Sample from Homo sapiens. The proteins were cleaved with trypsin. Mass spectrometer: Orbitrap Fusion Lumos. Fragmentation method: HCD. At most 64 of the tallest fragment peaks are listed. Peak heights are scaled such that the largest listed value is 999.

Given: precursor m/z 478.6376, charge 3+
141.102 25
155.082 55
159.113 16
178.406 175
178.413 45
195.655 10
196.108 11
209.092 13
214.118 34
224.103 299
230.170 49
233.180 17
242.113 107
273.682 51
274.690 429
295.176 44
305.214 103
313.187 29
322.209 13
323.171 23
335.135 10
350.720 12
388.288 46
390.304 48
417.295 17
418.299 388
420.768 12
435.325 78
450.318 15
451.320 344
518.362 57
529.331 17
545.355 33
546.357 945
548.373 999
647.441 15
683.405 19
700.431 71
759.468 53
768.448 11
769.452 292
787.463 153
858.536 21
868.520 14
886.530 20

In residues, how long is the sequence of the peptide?
It has 8 residues.

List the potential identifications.
[TMTpro]-LQPGSVPK[TMTpro]
Probability: 99%
Next best: none close

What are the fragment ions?
451.320 y1
548.373 y2
274.690 y2^2+
647.441 y3
418.299 b1
546.357 b2
700.431 b4
787.463 b5
886.530 b6
529.331 b2-NH3
683.405 b4-NH3
769.452 b5-H2O
868.520 b6-H2O
390.304 a1
518.362 a2
759.468 a5
858.536 a6
155.082 internal PG
224.103 internal PGS-H2O
242.113 internal PGS
305.214 intact tag